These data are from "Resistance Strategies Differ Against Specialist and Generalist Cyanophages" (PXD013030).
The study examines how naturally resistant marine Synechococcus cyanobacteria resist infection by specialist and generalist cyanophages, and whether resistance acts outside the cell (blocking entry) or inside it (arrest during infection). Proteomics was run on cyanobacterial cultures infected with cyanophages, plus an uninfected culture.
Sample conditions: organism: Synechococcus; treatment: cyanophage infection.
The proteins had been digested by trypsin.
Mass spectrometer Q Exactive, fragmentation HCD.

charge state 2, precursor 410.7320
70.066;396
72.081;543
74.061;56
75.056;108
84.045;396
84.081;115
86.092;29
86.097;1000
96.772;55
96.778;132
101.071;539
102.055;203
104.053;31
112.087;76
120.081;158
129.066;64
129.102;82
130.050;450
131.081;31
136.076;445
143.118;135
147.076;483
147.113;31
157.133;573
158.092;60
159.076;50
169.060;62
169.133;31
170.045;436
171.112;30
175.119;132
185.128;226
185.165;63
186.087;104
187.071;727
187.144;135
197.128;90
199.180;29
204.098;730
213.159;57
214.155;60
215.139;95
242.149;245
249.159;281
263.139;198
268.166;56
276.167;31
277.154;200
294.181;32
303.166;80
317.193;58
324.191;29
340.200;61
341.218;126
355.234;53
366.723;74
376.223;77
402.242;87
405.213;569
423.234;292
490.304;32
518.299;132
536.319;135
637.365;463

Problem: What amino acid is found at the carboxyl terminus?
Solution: Q (glutamine).

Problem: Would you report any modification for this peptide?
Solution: Modifications to report: none.

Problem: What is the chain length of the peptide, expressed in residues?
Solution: Residues: 7.

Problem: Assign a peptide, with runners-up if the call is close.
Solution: YLQLVGQ
How sure: 0.90

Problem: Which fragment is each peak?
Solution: 86.097 [imm(L/I)]; 204.098 [y2+]; 187.071 [y2-NH3+]; 405.213 [b3+]; 72.081 [imm(V)]; 101.071 [imm(Q)]; 147.076 [y1+]; 130.050 [y1-NH3+]; 136.076 [imm(Y)]; 84.045 [imm(Q-NH3)]; 249.159 [a2+]; 242.149 [internal-LQ]; 277.154 [b2+]; 518.299 [b4+]; 341.218 [internal-QLV]; 186.087 [y2-H2O+]; 303.166 [y3+]; 129.066 [y1-H2O+]; 185.165 [internal-LV-CO]; 214.155 [internal-LQ-CO]; 213.159 [internal-LV]; 355.234 [internal-LQL]; 490.304 [a4+]

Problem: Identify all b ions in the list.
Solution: b2, b3 and b4.

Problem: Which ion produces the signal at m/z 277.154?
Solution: m/z 277.154 is labelled b2+, which refers to the first 2 residues (YL), charge 1+.

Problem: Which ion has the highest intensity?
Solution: m/z 86.097, ion imm(L/I), the immonium ion of leucine or isoleucine.

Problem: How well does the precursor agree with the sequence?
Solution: The theoretical value, m/z 410.7318, yields a relative error of +0.5 ppm.